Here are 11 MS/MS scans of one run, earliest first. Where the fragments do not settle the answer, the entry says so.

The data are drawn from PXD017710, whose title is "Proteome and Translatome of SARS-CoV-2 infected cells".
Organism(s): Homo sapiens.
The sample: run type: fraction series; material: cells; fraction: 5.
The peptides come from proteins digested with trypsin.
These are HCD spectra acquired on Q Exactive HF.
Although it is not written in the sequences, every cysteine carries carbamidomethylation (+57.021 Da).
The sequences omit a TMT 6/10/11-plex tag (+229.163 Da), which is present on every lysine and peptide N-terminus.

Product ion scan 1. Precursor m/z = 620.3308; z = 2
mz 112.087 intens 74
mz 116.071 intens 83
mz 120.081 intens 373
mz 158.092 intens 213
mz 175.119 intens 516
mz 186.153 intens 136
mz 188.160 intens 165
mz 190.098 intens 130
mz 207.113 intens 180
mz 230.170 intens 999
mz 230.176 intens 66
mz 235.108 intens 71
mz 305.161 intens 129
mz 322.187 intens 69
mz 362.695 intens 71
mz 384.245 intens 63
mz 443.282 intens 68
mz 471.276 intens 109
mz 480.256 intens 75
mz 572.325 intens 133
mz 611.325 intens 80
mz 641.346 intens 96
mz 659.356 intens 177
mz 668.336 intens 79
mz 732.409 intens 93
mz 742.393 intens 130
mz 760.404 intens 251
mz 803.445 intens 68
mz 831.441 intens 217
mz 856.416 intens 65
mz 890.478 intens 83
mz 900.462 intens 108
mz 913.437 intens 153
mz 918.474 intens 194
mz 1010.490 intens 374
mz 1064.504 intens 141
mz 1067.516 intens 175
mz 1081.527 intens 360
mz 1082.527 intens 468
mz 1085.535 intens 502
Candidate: PGSTSTASFR
Confidence: 99%
Chemical formula: C50[13C]4H87N14[15N]O18 | Mass error: +1.0 ppm | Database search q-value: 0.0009 | Precursor neutral mass: 1238.647 Da | Order taken from the database: none
What each peak is:
y1 175.119
y2 322.187
y4 480.256
y6 668.336
y8 856.416
y9 913.437
b2 384.245
b3 471.276
b4 572.325
b5 659.356
b6 760.404
b7 831.441
b8 918.474
y1-NH3 158.092
y2-NH3 305.161
b5-H2O 641.346
b6-H2O 742.393
b8-H2O 900.462
a3 443.282
a6 732.409
a7 803.445
a8 890.478
precursor-H2O++ 611.325
internal SF-CO 207.113
internal SF 235.108
R-NH3 immonium 112.087
F immonium 120.081
whole tag 230.170

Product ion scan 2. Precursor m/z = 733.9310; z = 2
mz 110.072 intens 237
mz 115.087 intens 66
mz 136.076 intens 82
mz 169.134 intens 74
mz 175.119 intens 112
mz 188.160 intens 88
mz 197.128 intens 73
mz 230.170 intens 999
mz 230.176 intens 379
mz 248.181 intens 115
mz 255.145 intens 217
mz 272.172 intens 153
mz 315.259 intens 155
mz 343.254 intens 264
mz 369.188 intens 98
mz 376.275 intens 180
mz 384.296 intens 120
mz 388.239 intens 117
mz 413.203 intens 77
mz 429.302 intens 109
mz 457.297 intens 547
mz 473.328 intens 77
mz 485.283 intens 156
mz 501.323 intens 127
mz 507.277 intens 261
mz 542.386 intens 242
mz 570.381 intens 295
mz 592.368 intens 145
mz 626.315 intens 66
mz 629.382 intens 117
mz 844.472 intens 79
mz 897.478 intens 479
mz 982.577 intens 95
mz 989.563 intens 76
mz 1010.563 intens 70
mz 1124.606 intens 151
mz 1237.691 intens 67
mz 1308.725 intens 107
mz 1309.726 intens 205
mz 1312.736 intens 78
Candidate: LNIPVSQ(+0.98)VNPR
Confidence: 95%
Chemical formula: C62[13C]4H112N17[15N]O19 | Mass error: +1.3 ppm | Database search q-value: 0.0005 | Precursor neutral mass: 1465.847 Da | Order taken from the database: P4-Q7, V8-N9
What each peak is:
y1 175.119
y2 272.172
y4 485.283
y8 897.478
y9 1010.563
y10 1124.606
b1 343.254
b2 457.297
b3 570.381
b7 982.577
y2-NH3 255.145
y3-NH3 369.188
a1 315.259
a2 429.302
a3 542.386
internal PV-CO 169.134
internal PV 197.128
internal PVSQ(+0.98) 413.203
internal PVSQ(+0.98)VN 626.315
whole tag 230.170

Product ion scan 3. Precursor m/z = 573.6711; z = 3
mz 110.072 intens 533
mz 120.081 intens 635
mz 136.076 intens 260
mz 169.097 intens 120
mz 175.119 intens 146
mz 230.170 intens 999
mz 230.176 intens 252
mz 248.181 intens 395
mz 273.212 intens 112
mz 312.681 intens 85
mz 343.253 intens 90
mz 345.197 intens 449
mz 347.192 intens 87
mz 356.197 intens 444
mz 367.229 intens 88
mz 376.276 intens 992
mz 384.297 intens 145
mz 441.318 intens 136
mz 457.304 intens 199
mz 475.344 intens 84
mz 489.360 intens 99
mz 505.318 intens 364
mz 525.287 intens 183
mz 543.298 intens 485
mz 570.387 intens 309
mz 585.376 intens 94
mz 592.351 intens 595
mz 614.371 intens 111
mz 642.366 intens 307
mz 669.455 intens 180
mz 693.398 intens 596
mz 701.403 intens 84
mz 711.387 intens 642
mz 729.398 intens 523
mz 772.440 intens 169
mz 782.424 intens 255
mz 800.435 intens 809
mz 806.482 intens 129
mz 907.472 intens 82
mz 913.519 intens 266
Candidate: DPTVSALLTSEK
Confidence: 99%
Chemical formula: C70[13C]8H133N15[15N]2O25 | Mass error: +2.7 ppm | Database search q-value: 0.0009 | Precursor neutral mass: 1717.991 Da | Order taken from the database: P2-T3
What each peak is:
y1 376.276
y2 505.318
y3 592.351
y4 693.398
y5 806.482
b1 345.197
b3 543.298
b4 642.366
b5 729.398
b6 800.435
b7 913.519
b3-H2O 525.287
b5-H2O 711.387
b6-H2O 782.424
a4 614.371
a5 701.403
a6 772.440
whole tag 230.170

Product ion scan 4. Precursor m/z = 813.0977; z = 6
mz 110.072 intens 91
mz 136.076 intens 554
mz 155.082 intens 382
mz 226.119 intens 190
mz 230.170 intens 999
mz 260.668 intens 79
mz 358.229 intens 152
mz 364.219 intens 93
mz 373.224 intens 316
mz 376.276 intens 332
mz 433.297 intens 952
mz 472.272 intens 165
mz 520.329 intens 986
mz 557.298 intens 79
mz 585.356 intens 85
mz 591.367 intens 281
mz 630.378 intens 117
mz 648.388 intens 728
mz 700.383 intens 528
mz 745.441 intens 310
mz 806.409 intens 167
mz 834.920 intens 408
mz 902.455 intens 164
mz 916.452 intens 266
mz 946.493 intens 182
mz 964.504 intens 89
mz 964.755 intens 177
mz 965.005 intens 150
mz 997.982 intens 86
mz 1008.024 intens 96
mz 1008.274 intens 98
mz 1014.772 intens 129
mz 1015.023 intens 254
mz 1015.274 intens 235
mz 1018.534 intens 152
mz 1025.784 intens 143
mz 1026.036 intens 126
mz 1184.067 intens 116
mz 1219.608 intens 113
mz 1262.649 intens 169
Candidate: QNIDAGERPCLQGYYTAAELKPVLDRPPQDSNAPGASGK via the M+2 peak
Confidence: 90%
Chemical formula: C203[13C]12H343N56[15N]3O67S | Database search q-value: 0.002 | Precursor neutral mass: 4872.543 Da (M+2 peak) | Order taken from the database: A5-R8, P9-Q12, T16-E19, L20-K21, P22-A33
What each peak is:
y1 376.276
y2 433.297
y3 520.329
y3++ 260.668
y4 591.367
y5 648.388
y6 745.441
y6++ 373.224
b1 358.229
b2 472.272
b3 585.356
b4 700.383
b8++ 557.298
b12++ 806.409
b13++ 834.920
b14++ 916.452
b15++ 997.982
b19++ 1184.067
b21+++ 946.493
y5-H2O 630.378
y6-H2O++ 364.219
internal PG 155.082
internal PQ 226.119
Y immonium 136.076
whole tag 230.170

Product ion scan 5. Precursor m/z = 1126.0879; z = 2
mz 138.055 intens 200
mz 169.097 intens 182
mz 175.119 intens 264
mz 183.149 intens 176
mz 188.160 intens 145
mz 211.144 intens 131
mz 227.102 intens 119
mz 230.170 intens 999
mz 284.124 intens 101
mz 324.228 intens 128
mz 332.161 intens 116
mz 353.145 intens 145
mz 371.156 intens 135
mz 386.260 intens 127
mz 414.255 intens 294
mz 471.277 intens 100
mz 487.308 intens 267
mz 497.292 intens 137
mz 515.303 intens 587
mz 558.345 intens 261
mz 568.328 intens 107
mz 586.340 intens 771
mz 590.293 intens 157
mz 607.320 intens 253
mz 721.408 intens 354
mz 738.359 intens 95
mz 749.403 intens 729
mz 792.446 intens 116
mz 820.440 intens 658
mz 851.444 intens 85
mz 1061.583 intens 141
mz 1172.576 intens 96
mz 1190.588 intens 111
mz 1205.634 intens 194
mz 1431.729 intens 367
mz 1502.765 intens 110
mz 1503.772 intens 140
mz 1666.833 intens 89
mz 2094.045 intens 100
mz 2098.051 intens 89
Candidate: PSTAYAPEGSPILMPAYTR
Confidence: 99%
Chemical formula: C99[13C]4H160N23[15N]O30S | Mass error: +2.4 ppm | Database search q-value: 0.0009 | Precursor neutral mass: 2250.161 Da | Order taken from the database: P1-S2, P7-E8, G9-S10, P11-I12, P15-T18
What each peak is:
y1 175.119
y5 607.320
y6 738.359
y7 851.444
y9 1061.583
y11 1205.634
y13 1431.729
y14 1502.765
b2 414.255
b3 515.303
b4 586.340
b5 749.403
b6 820.440
b10 1190.588
y5-NH3 590.293
b3-H2O 497.292
b4-H2O 568.328
b10-H2O 1172.576
a2 386.260
a3 487.308
a4 558.345
a5 721.408
a6 792.446
internal AP 169.097
internal PI-CO 183.149
internal PI 211.144
internal PE 227.102
internal PEG 284.124
internal PIL 324.228
internal YAP 332.161
internal PEGS 371.156
whole tag 230.170
y14 M+1 1503.772

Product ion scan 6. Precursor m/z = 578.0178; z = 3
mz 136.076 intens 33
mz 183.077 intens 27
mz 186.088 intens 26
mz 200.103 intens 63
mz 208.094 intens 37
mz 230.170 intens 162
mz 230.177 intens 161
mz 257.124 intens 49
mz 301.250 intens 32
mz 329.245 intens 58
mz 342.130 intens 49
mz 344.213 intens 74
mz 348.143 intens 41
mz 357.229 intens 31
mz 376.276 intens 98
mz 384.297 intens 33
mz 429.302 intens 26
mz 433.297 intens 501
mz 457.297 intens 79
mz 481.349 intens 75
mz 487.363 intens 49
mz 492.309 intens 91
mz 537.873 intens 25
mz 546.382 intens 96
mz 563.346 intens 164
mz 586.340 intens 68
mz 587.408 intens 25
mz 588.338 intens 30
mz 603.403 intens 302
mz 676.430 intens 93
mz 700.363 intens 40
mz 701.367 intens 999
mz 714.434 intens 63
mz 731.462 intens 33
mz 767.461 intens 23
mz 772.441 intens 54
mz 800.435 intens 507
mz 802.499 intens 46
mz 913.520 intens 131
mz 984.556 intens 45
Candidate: NGAVQTIAQRSK via the M+1 peak
Confidence: 30%
Precursor neutral mass: 1731.032 Da (M+1 peak)
What each peak is:
y1 376.276
b1 344.213
b6 800.435
b7 913.520
b8 984.556
a6 772.441

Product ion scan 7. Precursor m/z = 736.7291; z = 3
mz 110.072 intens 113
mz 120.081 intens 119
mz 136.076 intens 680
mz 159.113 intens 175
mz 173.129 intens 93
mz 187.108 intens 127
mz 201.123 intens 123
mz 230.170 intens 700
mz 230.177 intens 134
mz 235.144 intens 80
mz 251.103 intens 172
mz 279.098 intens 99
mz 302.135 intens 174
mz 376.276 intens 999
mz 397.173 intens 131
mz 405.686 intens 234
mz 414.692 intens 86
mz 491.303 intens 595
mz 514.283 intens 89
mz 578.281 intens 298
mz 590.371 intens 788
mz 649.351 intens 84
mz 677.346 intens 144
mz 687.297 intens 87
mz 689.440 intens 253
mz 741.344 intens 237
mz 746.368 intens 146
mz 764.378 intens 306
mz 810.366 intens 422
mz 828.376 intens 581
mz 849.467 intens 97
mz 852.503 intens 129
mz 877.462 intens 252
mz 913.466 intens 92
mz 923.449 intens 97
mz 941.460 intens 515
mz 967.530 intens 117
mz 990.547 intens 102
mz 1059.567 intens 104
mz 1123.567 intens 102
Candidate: M(+15.99)SNYSLLSVDYVVDK via the M+1 peak
Confidence: 99%
Chemical formula: C93[13C]8H161N19[15N]2O31S | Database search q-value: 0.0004 | Precursor neutral mass: 2207.165 Da (M+1 peak) | Order taken from the database: M1-N3, L7-V9
What each peak is:
y1 376.276
y2 491.303
y3 590.371
y4 689.440
y5 852.503
y6 967.530
b3 578.281
b4 741.344
b5 828.376
b6 941.460
b3-CH4SO 514.283
b4-CH4SO 677.346
b5-CH4SO 764.378
b5-H2O 810.366
b6-CH4SO 877.462
b6-H2O 923.449
b7-CH4SO 990.547
b8-H2O 1123.567
a6 913.466
internal SV-CO 159.113
internal SL-CO 173.129
internal SV 187.108
internal SL 201.123
internal YS 251.103
internal DY 279.098
internal SVD 302.135
Y immonium 136.076
whole tag 230.170

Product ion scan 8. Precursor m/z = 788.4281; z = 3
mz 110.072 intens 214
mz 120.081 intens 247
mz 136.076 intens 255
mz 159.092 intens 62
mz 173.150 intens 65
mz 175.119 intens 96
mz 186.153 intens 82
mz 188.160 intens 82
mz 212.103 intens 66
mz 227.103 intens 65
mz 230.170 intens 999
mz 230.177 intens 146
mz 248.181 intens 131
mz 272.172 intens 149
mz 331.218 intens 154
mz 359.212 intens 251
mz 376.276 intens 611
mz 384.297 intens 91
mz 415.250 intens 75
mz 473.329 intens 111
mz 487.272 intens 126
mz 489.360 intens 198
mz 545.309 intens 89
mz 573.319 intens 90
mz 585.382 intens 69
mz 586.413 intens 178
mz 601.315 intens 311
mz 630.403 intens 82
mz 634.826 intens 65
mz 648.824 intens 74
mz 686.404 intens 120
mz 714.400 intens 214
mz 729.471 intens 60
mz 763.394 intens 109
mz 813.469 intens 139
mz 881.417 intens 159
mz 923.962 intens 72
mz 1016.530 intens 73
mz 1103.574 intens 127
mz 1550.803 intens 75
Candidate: EQNIVFNAETYSNLIK, carrying a sodium ion in place of a proton (+21.982 Da) at an undetermined site
Confidence: 40%
Precursor neutral mass: 2362.262 Da
What each peak is:
y1 376.276
y2 489.360
y11 1550.803
b1 359.212
b2 487.272
b3 601.315
b4 714.400
b5 813.469
a1 331.218
a3 573.319
a4 686.404
F immonium 120.081
Y immonium 136.076
whole tag 230.170

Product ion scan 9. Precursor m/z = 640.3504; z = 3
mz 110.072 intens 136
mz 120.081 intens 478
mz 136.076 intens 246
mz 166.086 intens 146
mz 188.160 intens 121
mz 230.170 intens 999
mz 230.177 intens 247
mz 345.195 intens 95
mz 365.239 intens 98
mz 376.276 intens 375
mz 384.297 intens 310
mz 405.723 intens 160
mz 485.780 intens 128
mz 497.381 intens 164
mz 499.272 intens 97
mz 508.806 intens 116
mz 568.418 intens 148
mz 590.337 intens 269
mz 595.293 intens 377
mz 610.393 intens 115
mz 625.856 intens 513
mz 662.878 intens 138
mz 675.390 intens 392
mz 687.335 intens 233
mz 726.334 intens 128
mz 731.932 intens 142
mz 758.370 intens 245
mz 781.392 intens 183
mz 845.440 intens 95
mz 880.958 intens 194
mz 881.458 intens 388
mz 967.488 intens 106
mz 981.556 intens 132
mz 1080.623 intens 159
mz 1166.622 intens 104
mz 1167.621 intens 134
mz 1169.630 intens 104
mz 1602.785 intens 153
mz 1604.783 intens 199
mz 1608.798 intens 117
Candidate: YSDMIVAAIQAEK with a sodium ion in place of a proton (+21.982 Da) (unlocalised)
Confidence: 40%
Precursor neutral mass: 1918.029 Da
What each peak is:
y1 376.276
y7 981.556
y8 1080.623
y10++ 662.878
b3 595.293
b4 726.334
a1 365.239
Y immonium 136.076
whole tag 230.170

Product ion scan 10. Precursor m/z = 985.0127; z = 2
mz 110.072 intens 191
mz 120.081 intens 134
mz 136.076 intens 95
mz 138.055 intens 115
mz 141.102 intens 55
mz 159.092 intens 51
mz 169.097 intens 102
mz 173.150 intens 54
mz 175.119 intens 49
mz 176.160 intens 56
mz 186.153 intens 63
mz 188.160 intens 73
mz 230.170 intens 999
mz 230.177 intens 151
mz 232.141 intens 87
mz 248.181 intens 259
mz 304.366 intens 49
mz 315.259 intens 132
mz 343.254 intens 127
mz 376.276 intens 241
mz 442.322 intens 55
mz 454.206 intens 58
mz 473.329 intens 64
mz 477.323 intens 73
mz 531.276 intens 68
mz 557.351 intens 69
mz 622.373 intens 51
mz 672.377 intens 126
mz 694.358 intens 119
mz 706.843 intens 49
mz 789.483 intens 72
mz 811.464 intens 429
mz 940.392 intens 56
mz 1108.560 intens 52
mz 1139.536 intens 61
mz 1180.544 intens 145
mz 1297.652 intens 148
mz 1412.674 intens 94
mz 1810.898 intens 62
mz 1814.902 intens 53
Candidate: IVDDWANDGWGLK, carrying a sodium ion in place of a proton (+21.982 Da) at an undetermined site
Confidence: 90%
Precursor neutral mass: 1968.011 Da
What each peak is:
y1 376.276
y5 789.483
y9 1297.652
y10 1412.674
y10++ 706.843
b1 343.254
b2 442.322
b3 557.351
b4 672.377
b8 1180.544
a1 315.259
W immonium 159.092
whole tag 230.170

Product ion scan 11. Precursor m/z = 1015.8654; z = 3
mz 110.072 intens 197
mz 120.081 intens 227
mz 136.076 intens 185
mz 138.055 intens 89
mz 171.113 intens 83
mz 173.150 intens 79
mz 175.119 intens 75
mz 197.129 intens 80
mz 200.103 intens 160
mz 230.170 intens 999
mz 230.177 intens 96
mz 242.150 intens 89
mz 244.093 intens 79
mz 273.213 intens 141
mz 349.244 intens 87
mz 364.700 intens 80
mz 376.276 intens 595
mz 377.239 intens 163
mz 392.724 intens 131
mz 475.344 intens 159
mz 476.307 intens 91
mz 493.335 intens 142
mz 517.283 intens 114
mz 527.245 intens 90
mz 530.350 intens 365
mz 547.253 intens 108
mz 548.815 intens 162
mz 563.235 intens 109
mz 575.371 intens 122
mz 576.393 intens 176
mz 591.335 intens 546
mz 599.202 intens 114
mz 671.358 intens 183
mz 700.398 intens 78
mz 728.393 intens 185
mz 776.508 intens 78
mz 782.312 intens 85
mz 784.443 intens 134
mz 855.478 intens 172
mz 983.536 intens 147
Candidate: ASEPGLAQLLVDQIYENAMIAAGLVDD
Confidence: 60%
Precursor neutral mass: 3044.574 Da
What each peak is:
b3 517.283
b5 671.358
b6 784.443
b7 855.478
b8 983.536
a1 273.213
Y immonium 136.076
whole tag 230.170